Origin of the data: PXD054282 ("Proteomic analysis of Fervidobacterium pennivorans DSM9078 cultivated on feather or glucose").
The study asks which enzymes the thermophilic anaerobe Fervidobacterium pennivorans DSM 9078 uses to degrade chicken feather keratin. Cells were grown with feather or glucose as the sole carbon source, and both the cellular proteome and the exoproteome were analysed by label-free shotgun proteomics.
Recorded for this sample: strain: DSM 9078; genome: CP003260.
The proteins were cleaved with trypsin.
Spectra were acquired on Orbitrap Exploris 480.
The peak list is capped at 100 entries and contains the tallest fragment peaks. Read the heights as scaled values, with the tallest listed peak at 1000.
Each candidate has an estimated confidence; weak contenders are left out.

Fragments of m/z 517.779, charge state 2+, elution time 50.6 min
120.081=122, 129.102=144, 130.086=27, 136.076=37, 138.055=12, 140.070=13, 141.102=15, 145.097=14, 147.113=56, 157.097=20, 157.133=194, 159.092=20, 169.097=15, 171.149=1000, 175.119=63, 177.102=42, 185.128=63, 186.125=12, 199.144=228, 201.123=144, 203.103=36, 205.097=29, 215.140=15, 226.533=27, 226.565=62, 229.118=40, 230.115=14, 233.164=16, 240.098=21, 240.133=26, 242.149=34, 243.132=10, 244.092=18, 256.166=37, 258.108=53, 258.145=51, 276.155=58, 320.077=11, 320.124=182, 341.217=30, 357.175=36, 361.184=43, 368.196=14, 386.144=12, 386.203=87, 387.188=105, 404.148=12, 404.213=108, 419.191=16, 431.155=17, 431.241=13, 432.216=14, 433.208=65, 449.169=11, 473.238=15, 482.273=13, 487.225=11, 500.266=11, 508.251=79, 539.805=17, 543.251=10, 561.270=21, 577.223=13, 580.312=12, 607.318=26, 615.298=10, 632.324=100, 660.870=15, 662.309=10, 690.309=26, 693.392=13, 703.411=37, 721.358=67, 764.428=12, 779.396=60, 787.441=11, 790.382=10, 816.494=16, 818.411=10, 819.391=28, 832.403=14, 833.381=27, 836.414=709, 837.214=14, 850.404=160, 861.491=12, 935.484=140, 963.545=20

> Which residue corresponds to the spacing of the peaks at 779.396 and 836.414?
Difference 57.018, in line with glycine (G) (residue mass 57.021).

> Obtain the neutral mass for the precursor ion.
Neutral mass = 2 × (m/z − 1.00728) = 1033.543 Da.

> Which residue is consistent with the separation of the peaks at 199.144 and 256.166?
They sit 57.022 apart, and that matches glycine (G) (residue mass 57.021).

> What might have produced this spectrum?
VVGFDIQEK, probability 99%

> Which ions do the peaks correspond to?
120.081  imm. F
129.102  y1-H2O
130.086  y1-NH3
147.113  y1
157.097  int VG
171.149  a2
177.102  int GF-CO
199.144  b2
201.123  int DI-CO
205.097  int GF
229.118  int DI
230.115  int QE-CO
240.098  int QE-H2O
242.149  int IQ
256.166  b3
258.108  int QE
258.145  y2-H2O
276.155  y2
320.124  int GFD
357.175  int DIQ
386.203  y3-H2O
387.188  y3-NH3
404.213  y3
419.191  int VGFD
433.208  int GFDI
500.266  y4-NH3
615.298  y5-NH3
632.324  y5
779.396  y6
819.391  y7-NH3
836.414  y7
935.484  y8
Looks chimeric with: AIENVFGER [z=2] - y1 175.119, b2 185.128, y3 361.184, y4 508.251, y5 607.318, y6 721.358, y7 850.404